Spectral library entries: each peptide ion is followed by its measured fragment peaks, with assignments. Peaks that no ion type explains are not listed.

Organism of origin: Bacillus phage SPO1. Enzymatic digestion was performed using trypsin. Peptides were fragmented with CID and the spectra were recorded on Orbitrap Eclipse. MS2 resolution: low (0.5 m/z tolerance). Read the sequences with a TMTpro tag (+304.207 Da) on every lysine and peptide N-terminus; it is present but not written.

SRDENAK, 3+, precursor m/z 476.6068
636.0;100 (y(3)), 637.1;52 (y(3) 13C), 396.6;8 (b(4)++), 451.0;6 (y(1))
332.2;6 (b(3)++), 453.6;4 (b(5)++), 522.1;3 (y(2)), 765.3;2 (y(4))
Posterior probability: 90%

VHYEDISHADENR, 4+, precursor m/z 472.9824
429.3;100 (b(8)+++), 534.4;78 (b(11)+++), 541.3;71 (b(2)), 604.1;70 (y(5))
271.3;67 (b(2)++), 674.6;63 (y(11)++), 404.2;62 (b(1)), 533.1;53 (y(4))
593.3;53 (y(10)++), 528.8;48 (y(9)++), 371.3;46 (y(6)++), 491.3;40 (b(10)+++)
418.2;38 (y(3)), 289.1;37 (y(2)), 417.2;33 (b(4)++), 414.9;23 (y(7)++)
605.3;20 (y(5) 13C)
Posterior probability: 99%

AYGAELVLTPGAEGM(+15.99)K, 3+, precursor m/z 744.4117
505.0;100 (y(7)++), 612.3;75 (y(9)++), 561.4;50 (b(8)++), 611.5;44 (b(9)++)
1009.1;41 (y(7)), 891.0;40 (b(15)++), 451.2;32 (y(1)), 724.5;24 (b(12)++)
655.1;22 (y(3)), 784.2;22 (y(4)), 1223.2;18 (y(9)), 651.3;17 (b(10)-H2O++)
1224.2;12 (y(9) 13C), 555.5;12 (y(8)++), 552.2;11 (b(8)-H2O++), 656.1;9 (y(3) 13C)
452.1;9 (y(1) 13C), 789.3;9 (b(13)++), 662.0;9 (y(10)++), 779.6;8 (b(13)-H2O++)
909.1;7 (b(6)), 1110.2;7 (y(8)), 796.1;5 (b(5))
Posterior probability: 99%